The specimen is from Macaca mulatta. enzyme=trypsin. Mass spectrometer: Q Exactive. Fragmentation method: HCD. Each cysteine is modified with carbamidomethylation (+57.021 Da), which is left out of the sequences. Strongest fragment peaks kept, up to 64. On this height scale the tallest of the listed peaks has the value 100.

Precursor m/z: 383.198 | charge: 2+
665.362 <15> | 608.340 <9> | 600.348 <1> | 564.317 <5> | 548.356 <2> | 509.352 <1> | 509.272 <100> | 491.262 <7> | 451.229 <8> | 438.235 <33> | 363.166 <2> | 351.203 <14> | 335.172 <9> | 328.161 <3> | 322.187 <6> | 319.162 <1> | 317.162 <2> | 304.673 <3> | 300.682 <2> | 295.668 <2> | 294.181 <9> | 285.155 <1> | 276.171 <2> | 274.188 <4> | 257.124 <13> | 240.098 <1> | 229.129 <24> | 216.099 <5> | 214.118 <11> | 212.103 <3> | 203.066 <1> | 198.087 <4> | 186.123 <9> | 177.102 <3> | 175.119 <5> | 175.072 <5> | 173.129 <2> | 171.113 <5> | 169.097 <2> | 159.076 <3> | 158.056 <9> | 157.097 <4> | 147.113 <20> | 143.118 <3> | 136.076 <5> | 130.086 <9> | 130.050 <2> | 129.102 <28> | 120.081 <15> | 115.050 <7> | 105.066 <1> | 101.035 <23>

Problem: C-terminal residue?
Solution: Lysine, K.

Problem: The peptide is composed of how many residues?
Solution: 8 amino acid residues.

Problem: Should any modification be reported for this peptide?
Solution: Yes, it bears carbamylation on the N-terminus.

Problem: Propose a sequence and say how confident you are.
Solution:
* [Carbamyl]-GGVASGFK (85%)

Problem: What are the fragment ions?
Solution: {"509.272": "y5", "438.235": "y4", "129.102": "y1-H2O", "229.129": "a3", "101.035": "b1", "147.113": "y1", "665.362": "y7", "120.081": "F immonium", "351.203": "y3", "257.124": "b3", "158.056": "b2", "130.086": "y1-NH3", "608.340": "y6", "294.181": "y2", "491.262": "y5-H2O", "171.113": "int. VA", "216.099": "int. ASG", "198.087": "int. ASG-H2O", "157.097": "int. GV", "143.118": "int. VA-CO", "304.673": "y6++", "159.076": "int. AS", "328.161": "b4", "363.166": "int. ASGF", "295.668": "y6-H2O++", "276.171": "y2-H2O"}

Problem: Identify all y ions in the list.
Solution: y1, y2, y3, y4, y5, y6 and y7.

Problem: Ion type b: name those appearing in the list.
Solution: b1, b2, b3 and b4.

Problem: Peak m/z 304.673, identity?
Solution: m/z 304.673, ion y6++, the last 6 residues (VASGFK), charge 2+.